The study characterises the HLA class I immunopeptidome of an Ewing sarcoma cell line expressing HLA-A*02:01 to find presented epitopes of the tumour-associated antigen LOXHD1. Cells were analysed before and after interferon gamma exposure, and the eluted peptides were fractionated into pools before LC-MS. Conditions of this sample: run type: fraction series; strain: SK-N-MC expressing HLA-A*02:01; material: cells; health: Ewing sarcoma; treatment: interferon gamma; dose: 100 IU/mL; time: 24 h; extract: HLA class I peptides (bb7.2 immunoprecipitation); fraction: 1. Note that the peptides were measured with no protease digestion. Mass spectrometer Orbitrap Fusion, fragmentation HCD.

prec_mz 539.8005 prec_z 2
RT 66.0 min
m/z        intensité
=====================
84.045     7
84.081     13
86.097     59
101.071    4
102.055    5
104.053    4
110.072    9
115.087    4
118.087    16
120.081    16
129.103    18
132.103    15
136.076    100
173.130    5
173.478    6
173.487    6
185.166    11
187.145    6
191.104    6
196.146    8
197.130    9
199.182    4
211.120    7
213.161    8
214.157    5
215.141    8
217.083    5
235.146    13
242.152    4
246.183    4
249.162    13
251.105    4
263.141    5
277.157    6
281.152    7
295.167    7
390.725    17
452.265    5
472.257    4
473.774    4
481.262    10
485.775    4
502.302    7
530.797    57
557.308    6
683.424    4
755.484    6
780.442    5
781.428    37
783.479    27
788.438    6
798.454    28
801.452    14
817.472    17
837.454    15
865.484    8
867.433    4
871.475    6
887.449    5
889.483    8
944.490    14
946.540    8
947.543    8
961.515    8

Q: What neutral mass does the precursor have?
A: The value is 1077.586 Da, the product of (m/z − 1.00728) and 2.

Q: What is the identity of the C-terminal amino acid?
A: Valine (V).

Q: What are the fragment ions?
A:
84.045,immonium Q-NH3
86.097,immonium L/I
101.071,a1
118.087,y1
136.076,immonium Y
187.145,internal LT-CO
197.130,internal LT-H2O
214.157,a2
215.141,internal LT
217.083,internal TD
242.152,b2
263.141,y2-H2O
281.152,y2
390.725,b7-H2O++
452.265,b4-NH3
472.257,b8-H2O++
481.262,b8++
530.797,prec-H2O++
683.424,b6
780.442,b7-H2O
781.428,b7-NH3
798.454,b7
837.454,y7
944.490,b8-NH3
961.515,b8

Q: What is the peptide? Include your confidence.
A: QLARLTDYV (confident, 99%)

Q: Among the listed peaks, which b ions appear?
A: b2, b6, b7 and b8.

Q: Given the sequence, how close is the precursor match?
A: Error +4.2 ppm vs. calculated m/z 539.7982.